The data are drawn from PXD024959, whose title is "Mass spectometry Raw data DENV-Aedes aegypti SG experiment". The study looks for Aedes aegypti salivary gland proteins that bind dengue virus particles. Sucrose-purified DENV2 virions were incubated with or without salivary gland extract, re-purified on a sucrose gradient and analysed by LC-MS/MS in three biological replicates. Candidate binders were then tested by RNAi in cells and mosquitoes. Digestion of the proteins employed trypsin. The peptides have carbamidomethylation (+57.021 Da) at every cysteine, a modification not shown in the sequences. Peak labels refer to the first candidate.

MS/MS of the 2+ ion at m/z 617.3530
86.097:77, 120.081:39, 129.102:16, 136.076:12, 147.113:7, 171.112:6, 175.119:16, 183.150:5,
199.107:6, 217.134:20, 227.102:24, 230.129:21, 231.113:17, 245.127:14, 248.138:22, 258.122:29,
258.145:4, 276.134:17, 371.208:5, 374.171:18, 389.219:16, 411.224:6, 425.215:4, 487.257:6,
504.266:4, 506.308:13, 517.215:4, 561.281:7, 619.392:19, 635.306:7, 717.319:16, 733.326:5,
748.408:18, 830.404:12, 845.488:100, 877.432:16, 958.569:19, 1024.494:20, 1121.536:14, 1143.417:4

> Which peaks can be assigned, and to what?
imm L/I = 86.097, imm F = 120.081, y1 = 175.119, PE-28 internal = 199.107, PE internal = 227.102, a2 = 248.138, b2-18 = 258.122, b2 = 276.134, b3-18 = 371.208, b3 = 389.219, PEIA internal = 411.224, FLPE internal = 487.257, y4 = 506.308, y5 = 619.392, y7 = 845.488, y8 = 958.569

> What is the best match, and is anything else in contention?
QFLPEIAIFR
Estimated confidence: 99%

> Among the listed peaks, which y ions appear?
y1, y4, y5, y7 and y8.

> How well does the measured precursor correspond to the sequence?
With a calculated m/z of 617.3531, the error comes to -0.2 ppm.

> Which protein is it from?
Uncharacterized protein (110675609, A0A6I8U0E2, Aedes aegypti), residues 97 to 106.